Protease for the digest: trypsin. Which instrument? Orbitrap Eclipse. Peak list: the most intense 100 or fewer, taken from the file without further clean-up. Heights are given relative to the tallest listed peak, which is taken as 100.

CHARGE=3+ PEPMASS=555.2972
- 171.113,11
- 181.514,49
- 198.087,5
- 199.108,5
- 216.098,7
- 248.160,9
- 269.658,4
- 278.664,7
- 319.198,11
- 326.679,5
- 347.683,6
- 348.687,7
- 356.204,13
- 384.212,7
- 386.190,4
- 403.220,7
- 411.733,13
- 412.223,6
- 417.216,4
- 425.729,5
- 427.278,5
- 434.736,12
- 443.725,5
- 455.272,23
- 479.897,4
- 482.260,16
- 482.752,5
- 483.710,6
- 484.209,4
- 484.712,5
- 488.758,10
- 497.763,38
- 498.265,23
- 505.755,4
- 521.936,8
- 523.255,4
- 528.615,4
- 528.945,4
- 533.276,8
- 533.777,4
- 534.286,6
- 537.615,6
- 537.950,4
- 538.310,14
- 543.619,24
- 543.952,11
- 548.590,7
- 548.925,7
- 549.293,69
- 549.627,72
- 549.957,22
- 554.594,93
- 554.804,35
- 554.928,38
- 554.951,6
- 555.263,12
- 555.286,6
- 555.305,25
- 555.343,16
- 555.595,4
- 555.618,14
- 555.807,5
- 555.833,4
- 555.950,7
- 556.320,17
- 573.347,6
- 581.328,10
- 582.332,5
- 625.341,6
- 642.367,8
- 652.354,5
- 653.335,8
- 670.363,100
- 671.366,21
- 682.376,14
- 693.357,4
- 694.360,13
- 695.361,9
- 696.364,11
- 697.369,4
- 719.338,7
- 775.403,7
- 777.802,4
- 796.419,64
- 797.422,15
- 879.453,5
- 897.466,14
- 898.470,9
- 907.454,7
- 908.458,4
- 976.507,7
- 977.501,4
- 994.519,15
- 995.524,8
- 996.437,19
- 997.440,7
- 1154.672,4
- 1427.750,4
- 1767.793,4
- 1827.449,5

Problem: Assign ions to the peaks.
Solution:
y(2) 248.160
y(3) 319.198
y(4) 482.260
y(5) 581.328
y(6) 682.376
y(7) 796.419
y(8) 897.466
y(9) 994.519
y(9)^2 497.763
b(3) 356.204
b(4) 455.272
b(5)^2 278.664
b(6) 670.363
b(7)^2 384.212
b(8)^2 434.736
y(8)-H2O 879.453
y(9)-H2O 976.507
y(9)-H2O^2 488.758
b(5)-H2O 538.310
b(5)-H2O^2 269.658
b(6)-H2O 652.354
b(6)-NH3 653.335
b(6)-H2O^2 326.679
b(8)-H2O^2 425.729
b(9)-H2O^2 482.752
b(10)-H2O^2 533.276
a(4) 427.278
a(6) 642.367
prec-H2O^3 549.293
internal AV 171.113
internal TN-H2O 198.087
internal PT 199.108
internal TN 216.098
y(9)^2 isotope 498.265
b(10)-H2O^2 isotope 533.777
prec-H2O^3 isotope 549.627
prec-H2O^3 2nd isotope 549.957
y(5) isotope 582.332
b(6) isotope 671.366
y(7) isotope 797.422
y(8) isotope 898.470
y(9) isotope 995.524

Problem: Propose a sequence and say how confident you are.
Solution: RQAVTNPTNTVYATK
Probability correct: 99%